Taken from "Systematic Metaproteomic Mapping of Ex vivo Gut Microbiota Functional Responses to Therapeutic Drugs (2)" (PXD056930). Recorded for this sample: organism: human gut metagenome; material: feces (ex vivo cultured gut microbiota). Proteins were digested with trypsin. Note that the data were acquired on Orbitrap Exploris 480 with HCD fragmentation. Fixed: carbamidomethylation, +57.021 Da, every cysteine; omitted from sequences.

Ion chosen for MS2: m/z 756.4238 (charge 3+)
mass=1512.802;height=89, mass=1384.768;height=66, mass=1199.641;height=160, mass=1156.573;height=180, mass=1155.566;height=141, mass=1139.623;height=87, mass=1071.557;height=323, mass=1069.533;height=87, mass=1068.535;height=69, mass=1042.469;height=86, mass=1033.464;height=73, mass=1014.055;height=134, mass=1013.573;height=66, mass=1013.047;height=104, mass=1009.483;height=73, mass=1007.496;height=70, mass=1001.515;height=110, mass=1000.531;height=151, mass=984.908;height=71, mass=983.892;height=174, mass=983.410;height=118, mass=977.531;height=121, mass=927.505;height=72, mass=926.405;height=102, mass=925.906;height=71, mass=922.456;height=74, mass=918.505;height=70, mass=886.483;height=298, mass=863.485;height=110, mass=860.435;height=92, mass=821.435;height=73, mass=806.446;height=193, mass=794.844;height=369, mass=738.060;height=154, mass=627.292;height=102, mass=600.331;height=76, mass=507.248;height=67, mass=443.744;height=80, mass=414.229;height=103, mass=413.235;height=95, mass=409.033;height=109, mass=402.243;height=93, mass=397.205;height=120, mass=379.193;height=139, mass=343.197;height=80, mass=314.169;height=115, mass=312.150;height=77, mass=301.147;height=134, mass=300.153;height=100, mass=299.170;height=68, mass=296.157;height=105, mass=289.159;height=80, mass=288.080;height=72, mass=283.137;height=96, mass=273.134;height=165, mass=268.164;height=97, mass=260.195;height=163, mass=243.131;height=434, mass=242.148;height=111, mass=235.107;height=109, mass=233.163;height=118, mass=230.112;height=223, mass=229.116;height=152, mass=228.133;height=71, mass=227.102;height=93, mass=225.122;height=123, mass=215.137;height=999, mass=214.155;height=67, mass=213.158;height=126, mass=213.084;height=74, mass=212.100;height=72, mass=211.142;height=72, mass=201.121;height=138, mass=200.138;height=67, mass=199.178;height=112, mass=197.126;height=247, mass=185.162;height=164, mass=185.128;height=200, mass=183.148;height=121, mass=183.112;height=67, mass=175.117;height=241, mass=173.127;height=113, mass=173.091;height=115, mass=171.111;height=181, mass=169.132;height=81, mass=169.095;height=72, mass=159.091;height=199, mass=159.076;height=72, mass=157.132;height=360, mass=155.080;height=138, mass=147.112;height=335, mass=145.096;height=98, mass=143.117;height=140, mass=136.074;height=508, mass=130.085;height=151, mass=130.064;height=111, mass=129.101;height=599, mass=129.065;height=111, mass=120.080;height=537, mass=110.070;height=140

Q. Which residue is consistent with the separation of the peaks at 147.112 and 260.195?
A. Peak-to-peak difference 113.083; matches leucine or isoleucine (L/I), residue mass 113.084.

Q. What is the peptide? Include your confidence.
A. EIATQIVEALKANPESEALIK
P(correct): 0.99

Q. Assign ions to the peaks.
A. 215.137 [a2]; 129.101 [y1-H2O]; 243.131 [b2]; 147.112 [y1]; 1071.557 [y10]; 886.483 [y8]; 806.446 [y15^2]; 260.195 [y2]; 1199.641 [y11]; 130.085 [y1-NH3]; 1000.531 [y9]; 301.147 [internal-ATQ]; 225.122 [b2-H2O]; 977.531 [y18^2]; 397.205 [b4-H2O]; 314.169 [b3]; 296.157 [b3-H2O]; 1013.047 [y19^2]; 414.229 [internal-IATQ]; 627.292 [internal-PESEAL]; 300.153 [internal-VEA]; 283.137 [internal-ANP]; 413.235 [internal-IVEA]; 1512.802 [y14]; 443.744 [y8^2]; 343.197 [internal-TQI]; 600.331 [y11^2]; 918.505 [y17-NH3^2]